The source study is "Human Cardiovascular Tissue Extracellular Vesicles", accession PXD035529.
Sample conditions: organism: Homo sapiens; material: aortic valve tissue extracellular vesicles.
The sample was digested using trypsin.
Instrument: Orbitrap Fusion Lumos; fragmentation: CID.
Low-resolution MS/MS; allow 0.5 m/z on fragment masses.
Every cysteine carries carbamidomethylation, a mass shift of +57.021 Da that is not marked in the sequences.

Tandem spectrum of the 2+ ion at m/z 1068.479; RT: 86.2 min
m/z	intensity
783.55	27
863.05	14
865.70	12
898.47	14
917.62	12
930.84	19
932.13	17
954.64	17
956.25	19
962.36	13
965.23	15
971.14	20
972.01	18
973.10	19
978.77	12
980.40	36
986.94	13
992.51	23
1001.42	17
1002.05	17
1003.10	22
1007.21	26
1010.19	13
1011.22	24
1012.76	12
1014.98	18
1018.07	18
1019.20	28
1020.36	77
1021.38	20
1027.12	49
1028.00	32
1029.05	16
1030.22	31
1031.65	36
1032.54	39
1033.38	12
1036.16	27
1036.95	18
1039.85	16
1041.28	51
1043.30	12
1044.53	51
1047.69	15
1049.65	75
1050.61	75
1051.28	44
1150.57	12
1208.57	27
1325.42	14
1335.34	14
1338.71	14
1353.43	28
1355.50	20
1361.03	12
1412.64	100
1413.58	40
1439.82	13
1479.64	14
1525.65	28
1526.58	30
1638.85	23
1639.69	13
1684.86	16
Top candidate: GPDDILLGM[Oxidation]FYDTDDASFK
Conf.: 99%
Other possibilities: none
Chemical formula: C95H138N20O34S
Matched intensity: 21%
Cleavages seen: 8 of 18
Precursor neutral mass: 2134.943 Da
Order not shown by the fragments: G1-I5, F10-Y11, T13-D15, A16-K19
Peak identities: [(783.55, "y7"), (898.47, "y8"), (1208.57, "y10"), (1355.50, "y11"), (1412.64, "y12"), (1413.58, "y12 isotope"), (1525.65, "y13"), (1526.58, "y13 isotope"), (1638.85, "y14"), (1639.69, "y14 isotope"), (1684.86, "b15")]